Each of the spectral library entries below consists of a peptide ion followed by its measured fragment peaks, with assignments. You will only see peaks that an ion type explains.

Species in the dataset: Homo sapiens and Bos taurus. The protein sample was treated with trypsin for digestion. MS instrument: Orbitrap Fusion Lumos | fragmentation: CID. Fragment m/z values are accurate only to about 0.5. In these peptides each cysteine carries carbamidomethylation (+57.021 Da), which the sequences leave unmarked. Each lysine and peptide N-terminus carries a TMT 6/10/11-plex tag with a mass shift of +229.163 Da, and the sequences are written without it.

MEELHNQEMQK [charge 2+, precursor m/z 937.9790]
732.32;100 (b4) | 1006.41;83 (y6) | 1143.46;81 (y7) | 619.24;69 (b3) | 764.34;64 (y4) | 635.29;60 (y3) | 1240.43;59 (b8) | 1256.53;54 (y8) |
1241.46;45 (b8 M+1) | 1257.52;39 (y8 M+1) | 1007.38;39 (y6 M+1) | 869.34;37 (b5) | 733.31;36 (b4 M+1) | 1111.43;35 (b7) | 1144.48;32 (y7 M+1) | 376.24;31 (y1) |
591.22;28 (a3) | 1112.37;26 (b7 M+1) | 870.34;26 (b5 M+1) | 892.41;24 (y5) | 983.39;24 (b6) | 490.35;22 (b2) | 851.30;21 (b5-H2O) | 989.40;19 (y6-NH3) |
929.84;18 (parent-NH3²⁺) | 504.31;18 (y2) | 620.17;17 (b3 M+1) | 1499.53;16 (b10) | 928.92;16 (parent-H2O²⁺) | 893.36;16 (y5 M+1)
Probability correct: 99%

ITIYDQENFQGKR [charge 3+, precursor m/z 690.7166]
618.56;100 (y8²⁺) | 835.49;50 (b5) | 864.62;47 (y5 or y12²⁺) | 489.97;29 (y6²⁺) | 836.47;21 (b5 M+1) | 757.58;14 (y10²⁺) | 676.10;14 (y9²⁺) | 948.36;10 (b12²⁺) |
1092.59;9 (b7) | 343.26;8 (b1) | 814.06;8 (y11²⁺) | 557.39;7 (b3) | 720.44;7 (b4) | 1093.55;5 (b7 M+1) | 444.32;5 (b2) | 529.41;4 (a3) |
963.54;4 (b6) | 572.41;4 (y3-NH3) | 554.51;4 (y7²⁺) | 315.28;4 (a1) | 721.46;3 (b4 M+1) | 978.59;2 (y6) | 964.57;2 (b6 M+1)
Probability correct: 99%